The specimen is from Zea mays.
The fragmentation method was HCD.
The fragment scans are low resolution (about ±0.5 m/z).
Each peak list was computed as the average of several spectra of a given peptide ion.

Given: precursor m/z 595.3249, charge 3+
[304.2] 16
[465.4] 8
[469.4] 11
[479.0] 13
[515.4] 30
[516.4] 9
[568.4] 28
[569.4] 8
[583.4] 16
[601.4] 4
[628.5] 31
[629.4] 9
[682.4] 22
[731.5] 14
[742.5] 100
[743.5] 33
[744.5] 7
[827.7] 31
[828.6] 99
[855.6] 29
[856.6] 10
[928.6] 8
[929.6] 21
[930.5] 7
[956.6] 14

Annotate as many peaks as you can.
568.4: y5
731.5: y6 +Y
828.6: y7 +P
929.6: y8 +T
465.4: y8²⁺
304.2: b2 +FR
515.4: b4 +PN
628.5: b5 +I
742.5: b6 +N
855.6: b7 +I
956.6: b8 +T
479.0: b8²⁺
928.6: a8
516.4: b4 M+1
569.4: y5 M+1
629.4: b5 M+1
743.5: b6 M+1
856.6: b7 M+1
930.5: y8 M+1

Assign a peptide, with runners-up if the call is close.
- FRPNINITPYHANVK (0.99)

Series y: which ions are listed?
y5, y6, y7 and y8.

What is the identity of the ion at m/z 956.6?
m/z 956.6: b8, the first 8 residues (FRPNINIT), charge 1+.